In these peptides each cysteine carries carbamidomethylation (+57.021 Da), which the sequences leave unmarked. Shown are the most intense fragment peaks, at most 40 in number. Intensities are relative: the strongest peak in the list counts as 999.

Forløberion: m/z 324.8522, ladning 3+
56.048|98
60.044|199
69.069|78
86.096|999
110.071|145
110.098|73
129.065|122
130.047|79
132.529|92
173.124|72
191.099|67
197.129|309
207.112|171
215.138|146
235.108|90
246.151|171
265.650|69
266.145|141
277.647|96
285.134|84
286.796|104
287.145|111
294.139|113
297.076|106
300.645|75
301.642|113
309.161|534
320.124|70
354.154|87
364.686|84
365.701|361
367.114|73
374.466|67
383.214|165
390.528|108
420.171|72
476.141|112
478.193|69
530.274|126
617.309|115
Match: EILSFHAR
Posterior probability: 85%
Runners-up: other (confidence 15%)
Chemical formula: C44H69N13O12
Precursor mass error: +16.3 ppm
Intensity explained: 55%
Cleavages seen: 4 of 7
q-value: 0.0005
Source protein: ABC transporter ATP-binding protein (nosF-1, I3R9L3)
Residues: 95-102
Observed mass: 971.535 Da
Residues the ladder does not order: E1-I2, H6-R8
Fragment annotation:
mz,ion
383.21,y3
530.27,y4
265.65,y4^2+
617.31,y5
309.16,y5^2+
365.70,y6^2+
300.65,y5-17^2+
215.14,a2
207.11,int(SF-28)
235.11,int(SF)
285.13,int(FH)
60.04,imm. S
86.10,imm. L/I
110.07,imm. H

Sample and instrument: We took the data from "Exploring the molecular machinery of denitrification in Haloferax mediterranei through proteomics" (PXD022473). The biological material was derived from Haloferax mediterranei ATCC 33500. Conditions of this sample: strain: R-4 (ATCC 33500); material: membrane fraction (detergent micelles); genotype: wild type; treatment: anaerobic with 50 mM nitrate (denitrifying); time: 6 days anaerobic incubation; medium: 20% salt water with 0.5% yeast extract; extract: Triton X-100 solubilised membrane proteins; method: reversed-phase peptide LC, positive ESI QTOF, Auto MS/MS. Enzyme: trypsin. Peptides were fragmented with CID.